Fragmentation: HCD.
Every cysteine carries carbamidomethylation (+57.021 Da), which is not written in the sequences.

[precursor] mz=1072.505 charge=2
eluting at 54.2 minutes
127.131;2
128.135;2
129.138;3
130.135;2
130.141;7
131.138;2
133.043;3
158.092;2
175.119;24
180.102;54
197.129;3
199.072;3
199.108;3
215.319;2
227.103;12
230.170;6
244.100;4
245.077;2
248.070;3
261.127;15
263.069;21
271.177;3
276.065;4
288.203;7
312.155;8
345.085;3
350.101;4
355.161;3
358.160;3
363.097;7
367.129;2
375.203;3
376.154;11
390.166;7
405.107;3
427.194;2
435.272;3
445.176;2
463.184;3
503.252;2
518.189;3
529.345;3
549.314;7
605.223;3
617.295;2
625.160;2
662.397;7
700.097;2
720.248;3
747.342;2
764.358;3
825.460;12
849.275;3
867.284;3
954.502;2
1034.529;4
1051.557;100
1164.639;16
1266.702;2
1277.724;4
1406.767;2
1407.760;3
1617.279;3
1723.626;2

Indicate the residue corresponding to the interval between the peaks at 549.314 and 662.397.
gap=113.083; residue=leucine or isoleucine (L/I); residue mass=113.084

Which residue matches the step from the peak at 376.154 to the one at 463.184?
The two peaks differ by 87.030; this matches serine (S), residue mass 87.032.

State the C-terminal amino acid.
R = arginine.

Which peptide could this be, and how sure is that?
IM[Oxidation]DSCDELIPEYLNFIR
Estimated probability: 0.99

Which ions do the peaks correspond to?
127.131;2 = unknown
128.135;2 = unknown
129.138;3 = unknown
130.135;2 = unknown
130.141;7 = unknown
131.138;2 = unknown
133.043;3 = C(cam) immonium
158.092;2 = y1-NH3
175.119;24 = y1
180.102;54 = unknown
197.129;3 = b2-CH4SO
199.072;3 = unknown
199.108;3 = int(PE-CO)
215.319;2 = unknown
227.103;12 = int(PE)
230.170;6 = unknown
244.100;4 = unknown
245.077;2 = int(DE)
248.070;3 = int(SC)
261.127;15 = b2
263.069;21 = int(M[Oxidation]D)
271.177;3 = y2-NH3
276.065;4 = int(CD)
288.203;7 = y2
312.155;8 = b3-CH4SO
345.085;3 = int(DSC-H2O)
350.101;4 = int(M[Oxidation]DS)
355.161;3 = unknown
358.160;3 = int(DEL)
363.097;7 = int(DSC)
367.129;2 = unknown
375.203;3 = int(LNF)
376.154;11 = b3
390.166;7 = int(PEY)
405.107;3 = int(CDE)
427.194;2 = unknown
435.272;3 = y3
445.176;2 = b4-H2O
463.184;3 = b4
503.252;2 = int(IPEY)
518.189;3 = int(CDEL)
529.345;3 = unknown
549.314;7 = y4
605.223;3 = unknown
617.295;2 = int(PEYLN)
625.160;2 = unknown
662.397;7 = y5
700.097;2 = unknown
720.248;3 = unknown
747.342;2 = unknown
764.358;3 = int(PEYLNF)
825.460;12 = y6
849.275;3 = b7-H2O
867.284;3 = b7
954.502;2 = y7
1034.529;4 = y8-NH3
1051.557;100 = y8
1164.639;16 = y9
1266.702;2 = unknown
1277.724;4 = y10
1406.767;2 = y11
1407.760;3 = y11 isotope
1617.279;3 = unknown
1723.626;2 = unknown

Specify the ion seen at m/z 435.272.
The ion at m/z 435.272 is y3, corresponding to the last 3 residues (FIR), charge 1+.

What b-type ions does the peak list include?
b2, b3, b4 and b7.

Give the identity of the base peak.
Identity of m/z 1051.557: y8 - the last 8 residues (PEYLNFIR), charge 1+.

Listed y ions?
y1, y2, y3, y4, y5, y6, y7, y8, y9, y10 and y11.